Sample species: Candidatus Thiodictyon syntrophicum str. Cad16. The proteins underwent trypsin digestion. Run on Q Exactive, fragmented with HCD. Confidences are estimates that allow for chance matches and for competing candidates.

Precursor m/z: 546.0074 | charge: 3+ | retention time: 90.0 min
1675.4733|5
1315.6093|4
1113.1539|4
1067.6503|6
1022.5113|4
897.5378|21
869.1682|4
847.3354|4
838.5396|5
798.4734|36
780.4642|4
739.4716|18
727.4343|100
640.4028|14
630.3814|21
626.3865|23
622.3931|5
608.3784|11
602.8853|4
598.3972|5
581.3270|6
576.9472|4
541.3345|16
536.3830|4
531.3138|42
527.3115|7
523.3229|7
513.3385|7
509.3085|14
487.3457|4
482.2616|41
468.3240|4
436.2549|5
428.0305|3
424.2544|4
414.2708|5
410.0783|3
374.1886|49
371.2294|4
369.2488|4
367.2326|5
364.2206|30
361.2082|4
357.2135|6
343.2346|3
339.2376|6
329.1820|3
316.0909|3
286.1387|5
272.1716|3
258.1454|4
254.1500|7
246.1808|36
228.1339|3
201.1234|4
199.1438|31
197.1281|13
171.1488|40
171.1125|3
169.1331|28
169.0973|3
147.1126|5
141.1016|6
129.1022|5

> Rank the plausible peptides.
VVVTGLGLVAPVGLDVK, probability 99%

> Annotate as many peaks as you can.
  129.1022 y1-H2O
  141.1016 internal-AP-CO
  147.1126 y1
  169.0973 internal-AP
  169.1331 internal-PV-CO
  171.1125 internal-GL
  171.1488 a2
  197.1281 internal-PV
  199.1438 b2
  201.1234 internal-VT
  228.1339 internal-GLG
  246.1808 y2
  254.1500 internal-PVG
  258.1454 internal-VTG
  286.1387 internal-GLD
  329.1820 internal-TGLG
  357.2135 internal-VVTG
  361.2082 y3
  364.2206 y7(2+)
  367.2326 internal-VAPV
  371.2294 internal-VTGL
  482.2616 internal-PVGLD
  531.3138 y5
  581.3270 internal-PVGLDV
  608.3784 b7-H2O
  626.3865 b7
  630.3814 y6
  727.4343 y7
  739.4716 b8
  780.4642 y8-H2O
  798.4734 y8
  838.5396 b9
  897.5378 y9
  1067.6503 y11

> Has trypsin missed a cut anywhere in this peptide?
None were missed.